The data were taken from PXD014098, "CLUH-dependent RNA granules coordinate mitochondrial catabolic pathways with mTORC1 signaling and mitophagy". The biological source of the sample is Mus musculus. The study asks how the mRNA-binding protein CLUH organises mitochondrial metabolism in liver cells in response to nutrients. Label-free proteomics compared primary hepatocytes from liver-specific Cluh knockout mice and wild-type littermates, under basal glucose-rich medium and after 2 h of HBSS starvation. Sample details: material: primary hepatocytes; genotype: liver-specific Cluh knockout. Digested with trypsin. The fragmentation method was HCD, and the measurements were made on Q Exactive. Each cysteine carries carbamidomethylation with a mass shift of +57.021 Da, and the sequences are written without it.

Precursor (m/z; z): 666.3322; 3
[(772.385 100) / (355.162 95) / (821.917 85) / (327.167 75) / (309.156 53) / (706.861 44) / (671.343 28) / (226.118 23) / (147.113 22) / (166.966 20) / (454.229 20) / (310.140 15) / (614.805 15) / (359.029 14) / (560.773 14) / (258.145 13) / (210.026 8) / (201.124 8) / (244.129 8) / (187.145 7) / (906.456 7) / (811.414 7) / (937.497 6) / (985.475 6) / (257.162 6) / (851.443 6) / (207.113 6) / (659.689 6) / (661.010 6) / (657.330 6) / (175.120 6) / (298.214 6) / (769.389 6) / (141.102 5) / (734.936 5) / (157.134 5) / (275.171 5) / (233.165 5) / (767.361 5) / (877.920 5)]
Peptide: SVGE[Dehydrated]VMAIGRTFEESFQK
ID confidence: possible
Lower-ranked matches: S[Dehydrated]VGEVMAIGRTFEESFQK [unlikely]
From protein: Carbamoyl-phosphate synthase [ammonia], mitochondrial (Cps1, Q8C196)
Location: 794-811
Annotated peaks, taking the likeliest candidate:
[(772.385 100) <y13(2+)> / (355.162 95) <b4> / (821.917 85) <y14(2+)> / (327.167 75) <a4> / (309.156 53) <?> / (706.861 44) <y12(2+)> / (671.343 28) <y11(2+)> / (226.118 23) <b3-H2O> / (147.113 22) <y1> / (166.966 20) <?> / (454.229 20) <b5> / (310.140 15) <?> / (614.805 15) <y10(2+)> / (359.029 14) <?> / (560.773 14) <?> / (258.145 13) <y2-NH3> / (210.026 8) <?> / (201.124 8) <?> / (244.129 8) <b3> / (187.145 7) <?> / (906.456 7) <?> / (811.414 7) <?> / (937.497 6) <?> / (985.475 6) <?> / (257.162 6) <y2-H2O> / (851.443 6) <?> / (207.113 6) <?> / (659.689 6) <?> / (661.010 6) <?> / (657.330 6) <?> / (175.120 6) <?> / (298.214 6) <?> / (769.389 6) <b8> / (141.102 5) <?> / (734.936 5) <?> / (157.134 5) <?> / (275.171 5) <y2> / (233.165 5) <?> / (767.361 5) <y6> / (877.920 5) <?>]